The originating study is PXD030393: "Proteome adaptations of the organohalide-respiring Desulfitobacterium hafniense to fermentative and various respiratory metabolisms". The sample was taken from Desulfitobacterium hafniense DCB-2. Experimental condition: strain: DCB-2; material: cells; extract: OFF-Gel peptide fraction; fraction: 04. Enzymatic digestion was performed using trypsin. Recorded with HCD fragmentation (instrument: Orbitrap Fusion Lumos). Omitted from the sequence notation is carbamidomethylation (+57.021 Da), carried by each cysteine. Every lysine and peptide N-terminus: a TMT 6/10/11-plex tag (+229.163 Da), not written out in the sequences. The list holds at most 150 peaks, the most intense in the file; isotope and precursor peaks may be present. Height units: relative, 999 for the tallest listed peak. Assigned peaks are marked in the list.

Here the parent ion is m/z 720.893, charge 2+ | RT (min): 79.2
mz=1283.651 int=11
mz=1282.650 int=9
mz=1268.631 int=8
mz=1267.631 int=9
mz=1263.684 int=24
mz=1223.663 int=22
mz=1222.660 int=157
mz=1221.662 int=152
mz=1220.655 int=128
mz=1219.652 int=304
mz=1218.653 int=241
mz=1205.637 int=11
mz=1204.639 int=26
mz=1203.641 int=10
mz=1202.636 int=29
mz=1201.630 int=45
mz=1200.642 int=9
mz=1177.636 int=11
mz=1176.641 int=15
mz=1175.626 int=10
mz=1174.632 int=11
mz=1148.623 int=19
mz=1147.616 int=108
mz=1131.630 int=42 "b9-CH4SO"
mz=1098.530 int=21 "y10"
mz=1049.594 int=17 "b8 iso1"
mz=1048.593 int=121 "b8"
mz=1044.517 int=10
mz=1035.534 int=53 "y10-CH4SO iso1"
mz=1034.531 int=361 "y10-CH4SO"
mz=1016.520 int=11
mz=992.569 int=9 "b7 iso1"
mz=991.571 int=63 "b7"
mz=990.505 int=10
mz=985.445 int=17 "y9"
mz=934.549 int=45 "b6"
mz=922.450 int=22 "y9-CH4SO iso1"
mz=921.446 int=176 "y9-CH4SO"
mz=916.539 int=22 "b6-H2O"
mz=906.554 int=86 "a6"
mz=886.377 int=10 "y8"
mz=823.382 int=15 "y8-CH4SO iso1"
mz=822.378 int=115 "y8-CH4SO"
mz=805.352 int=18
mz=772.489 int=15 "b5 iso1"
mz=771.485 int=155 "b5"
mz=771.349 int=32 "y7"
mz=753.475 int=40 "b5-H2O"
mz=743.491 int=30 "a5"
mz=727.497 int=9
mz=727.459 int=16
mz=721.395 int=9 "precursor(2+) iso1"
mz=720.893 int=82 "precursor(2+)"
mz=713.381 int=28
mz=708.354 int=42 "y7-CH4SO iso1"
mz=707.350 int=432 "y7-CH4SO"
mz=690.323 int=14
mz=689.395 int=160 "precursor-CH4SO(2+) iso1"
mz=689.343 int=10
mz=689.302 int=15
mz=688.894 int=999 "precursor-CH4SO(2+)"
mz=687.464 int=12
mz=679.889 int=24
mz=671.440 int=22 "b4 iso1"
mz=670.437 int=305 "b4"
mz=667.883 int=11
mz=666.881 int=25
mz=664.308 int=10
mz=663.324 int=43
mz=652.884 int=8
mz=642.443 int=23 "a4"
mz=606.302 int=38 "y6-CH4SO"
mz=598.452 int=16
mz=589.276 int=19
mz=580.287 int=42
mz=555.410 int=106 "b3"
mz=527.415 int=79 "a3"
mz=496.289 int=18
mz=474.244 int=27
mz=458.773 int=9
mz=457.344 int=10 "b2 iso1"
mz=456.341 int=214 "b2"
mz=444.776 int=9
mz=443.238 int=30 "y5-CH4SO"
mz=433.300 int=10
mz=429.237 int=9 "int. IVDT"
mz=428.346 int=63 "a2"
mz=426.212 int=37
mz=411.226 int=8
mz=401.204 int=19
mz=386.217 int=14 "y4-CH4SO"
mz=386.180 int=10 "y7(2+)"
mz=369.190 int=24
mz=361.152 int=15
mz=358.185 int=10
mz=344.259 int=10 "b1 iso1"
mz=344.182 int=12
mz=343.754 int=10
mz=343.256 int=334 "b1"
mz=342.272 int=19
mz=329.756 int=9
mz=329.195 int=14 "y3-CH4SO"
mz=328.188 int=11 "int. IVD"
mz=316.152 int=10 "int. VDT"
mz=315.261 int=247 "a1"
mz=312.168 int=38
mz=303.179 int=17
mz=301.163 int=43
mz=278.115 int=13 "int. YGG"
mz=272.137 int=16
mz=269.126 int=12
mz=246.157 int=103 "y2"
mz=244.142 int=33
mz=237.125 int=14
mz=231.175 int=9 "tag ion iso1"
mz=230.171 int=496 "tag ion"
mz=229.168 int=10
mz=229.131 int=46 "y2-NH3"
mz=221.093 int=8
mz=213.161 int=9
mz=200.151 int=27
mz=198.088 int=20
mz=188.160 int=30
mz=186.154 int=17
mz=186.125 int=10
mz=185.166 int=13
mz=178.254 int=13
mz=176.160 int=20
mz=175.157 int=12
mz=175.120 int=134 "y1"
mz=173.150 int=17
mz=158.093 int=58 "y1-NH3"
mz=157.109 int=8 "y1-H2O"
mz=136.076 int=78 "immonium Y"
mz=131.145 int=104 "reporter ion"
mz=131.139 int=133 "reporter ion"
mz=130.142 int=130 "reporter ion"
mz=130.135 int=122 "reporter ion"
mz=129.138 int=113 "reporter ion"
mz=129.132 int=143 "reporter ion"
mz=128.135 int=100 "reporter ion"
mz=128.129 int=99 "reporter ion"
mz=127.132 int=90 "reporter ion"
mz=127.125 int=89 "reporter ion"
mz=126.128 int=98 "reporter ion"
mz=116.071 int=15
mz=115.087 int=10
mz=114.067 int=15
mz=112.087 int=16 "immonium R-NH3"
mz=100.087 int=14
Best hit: IIVDTYGGM(ox)AR - secure
Taxon: Desulfitobacterium hafniense
Measured neutral mass: 1439.771 Da
Order taken from the database: none